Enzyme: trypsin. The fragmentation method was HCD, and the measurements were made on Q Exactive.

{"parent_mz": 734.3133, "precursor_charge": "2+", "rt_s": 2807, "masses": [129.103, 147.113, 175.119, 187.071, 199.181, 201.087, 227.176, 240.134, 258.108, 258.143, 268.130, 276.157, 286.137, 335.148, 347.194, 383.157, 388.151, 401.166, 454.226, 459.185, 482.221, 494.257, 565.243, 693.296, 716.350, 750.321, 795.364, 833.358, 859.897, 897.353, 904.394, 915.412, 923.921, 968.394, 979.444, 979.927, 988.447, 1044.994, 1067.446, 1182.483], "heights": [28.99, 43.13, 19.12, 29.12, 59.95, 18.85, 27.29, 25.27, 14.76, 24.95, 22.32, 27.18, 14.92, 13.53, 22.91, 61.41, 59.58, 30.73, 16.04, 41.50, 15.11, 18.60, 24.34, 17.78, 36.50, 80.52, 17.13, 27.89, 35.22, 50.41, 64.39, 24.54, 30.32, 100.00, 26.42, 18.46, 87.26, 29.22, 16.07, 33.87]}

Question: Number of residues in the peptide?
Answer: Length: 13 residues.

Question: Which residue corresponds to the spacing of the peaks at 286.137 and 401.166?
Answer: Delta = 115.029; match: aspartate (D) (residue mass 115.027).

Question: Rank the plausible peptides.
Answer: EGVDVAM[+15.9949]GQTEC[+57.0215]R
Conf.: 99%

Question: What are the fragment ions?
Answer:
m/z 175.119: y1
m/z 335.148: y2
m/z 565.243: y4
m/z 693.296: y5
m/z 750.321: y6
m/z 897.353: y7
m/z 968.394: y8
m/z 1067.446: y9
m/z 1182.483: y10
m/z 187.071: b2
m/z 286.137: b3
m/z 401.166: b4
m/z 833.358: y7-64
m/z 904.394: y8-64
m/z 268.130: b3-18
m/z 383.157: b4-18
m/z 482.221: b5-18
m/z 258.143: a3